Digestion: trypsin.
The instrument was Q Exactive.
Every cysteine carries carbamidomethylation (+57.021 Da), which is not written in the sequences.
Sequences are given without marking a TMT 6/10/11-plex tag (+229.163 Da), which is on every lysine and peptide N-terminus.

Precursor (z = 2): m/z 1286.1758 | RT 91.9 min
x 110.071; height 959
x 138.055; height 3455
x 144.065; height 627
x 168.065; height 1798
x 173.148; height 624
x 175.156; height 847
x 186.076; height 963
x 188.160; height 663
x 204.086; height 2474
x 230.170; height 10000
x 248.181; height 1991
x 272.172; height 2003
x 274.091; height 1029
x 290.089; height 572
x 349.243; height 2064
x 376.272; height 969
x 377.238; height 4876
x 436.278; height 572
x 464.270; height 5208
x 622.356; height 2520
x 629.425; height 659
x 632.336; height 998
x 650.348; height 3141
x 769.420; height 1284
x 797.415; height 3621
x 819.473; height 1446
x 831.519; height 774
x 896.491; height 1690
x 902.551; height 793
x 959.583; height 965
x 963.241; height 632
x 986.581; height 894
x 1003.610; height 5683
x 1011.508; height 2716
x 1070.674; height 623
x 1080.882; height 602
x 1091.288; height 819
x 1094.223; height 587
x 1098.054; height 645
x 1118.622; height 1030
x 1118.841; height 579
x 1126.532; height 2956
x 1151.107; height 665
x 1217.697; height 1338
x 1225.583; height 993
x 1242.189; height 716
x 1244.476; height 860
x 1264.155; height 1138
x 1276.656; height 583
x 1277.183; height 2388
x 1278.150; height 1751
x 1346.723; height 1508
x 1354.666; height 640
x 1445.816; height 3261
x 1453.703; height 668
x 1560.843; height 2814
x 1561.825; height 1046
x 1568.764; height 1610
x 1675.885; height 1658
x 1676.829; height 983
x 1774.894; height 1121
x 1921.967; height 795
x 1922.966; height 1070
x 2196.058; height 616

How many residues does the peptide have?
18 residues in total.

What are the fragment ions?
272.17 (y2) | 629.43 (y3) | 831.52 (y5) | 902.55 (y6) | 1003.61 (y7) | 1118.62 (y8) | 1217.70 (y9) | 1346.72 (y10) | 1445.82 (y11) | 1560.84 (y12) | 1675.89 (y13) | 1098.05 (y17^2) | 377.24 (b1) | 464.27 (b2) | 650.35 (b3) | 797.42 (b4) | 896.49 (b5) | 1011.51 (b6) | 1126.53 (b7) | 1354.67 (b9) | 1453.70 (b10) | 1568.76 (b11) | 986.58 (y7-17) | 632.34 (b3-18) | 349.24 (a1) | 436.28 (a2) | 622.36 (a3) | 769.42 (a4) | 1277.18 (prec-18^2) | 230.17 (tag ion)

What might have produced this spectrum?
1. FSWFVDDVEVN(deam)TATTKPR [99%]

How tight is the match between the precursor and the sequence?
Referenced to the computed m/z of 1286.1784, the error is -2.0 ppm.